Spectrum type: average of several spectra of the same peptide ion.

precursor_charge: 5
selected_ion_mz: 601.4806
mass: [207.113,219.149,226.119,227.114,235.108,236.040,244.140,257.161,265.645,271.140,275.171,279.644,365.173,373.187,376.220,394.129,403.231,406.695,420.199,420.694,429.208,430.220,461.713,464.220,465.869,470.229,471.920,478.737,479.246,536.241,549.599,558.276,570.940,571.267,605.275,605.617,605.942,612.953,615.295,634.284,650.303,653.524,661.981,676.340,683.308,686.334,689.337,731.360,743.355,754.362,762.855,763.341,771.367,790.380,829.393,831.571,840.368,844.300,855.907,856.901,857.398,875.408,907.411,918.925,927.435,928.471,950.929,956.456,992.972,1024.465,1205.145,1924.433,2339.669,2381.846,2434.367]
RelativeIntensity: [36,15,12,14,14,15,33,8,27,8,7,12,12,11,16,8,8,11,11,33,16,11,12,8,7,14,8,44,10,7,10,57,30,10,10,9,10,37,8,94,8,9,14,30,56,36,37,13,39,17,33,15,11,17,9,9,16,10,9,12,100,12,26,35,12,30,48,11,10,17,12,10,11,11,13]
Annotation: 275.171 y2 +QK; 376.220 y3 +T; 676.340 y5 +HY; 226.119 y5 3+; 790.380 y6 +N; 927.435 y7 +H; 464.220 y7 2+; 689.337 y11 2+; 762.855 y12 2+ +M(ox); 855.907 y14 2+ +SV; 570.940 y14 3+; 907.411 y15 2+ +C; 605.275 y15 3+; 950.929 y16 2+ +S; 634.284 y16 3+; 1024.465 y17 2+ +F; 683.308 y17 3+; 244.140 b2 +SR; 430.220 b3 +W; 558.276 b4 +Q; 279.644 b4 2+; 686.334 b5 +Q; 743.355 b6 +G; 857.398 b7 +N; 429.208 b7 2+; 956.456 b8 +V; 478.737 b8 2+; 257.161 y2-H2O; 875.408 y15-CH4SO 2+; 918.925 y16-CH4SO 2+; 227.114 b2-NH3; 840.368 b7-NH3; 420.199 b7-H2O 2+; 420.694 b7-NH3 2+; 470.229 b8-NH3 2+; 928.471 a8; 207.113 int FS-CO; 235.108 int FS; 271.140 int GNV; 479.246 b8 2+ isotope; 571.267 y14 3+ isotope; 605.617 y15 3+ isotope; 605.942 y15 3+ 2nd isotope
Likeliest peptide: SRWQQGNVFSCSVM(ox)HEALHNHYTQK
Conf.: 98%
Mods: oxidation on M14; Elemental formula: C129H191N41O39S2; Calculated mass: 3002.3664 Da; Intensity explained: 74%; Stretches of unproven order: S1-R2, S12-V13, H15-L18, H21-Y22, Q24-K25

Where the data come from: Fragment ions were generated by HCD.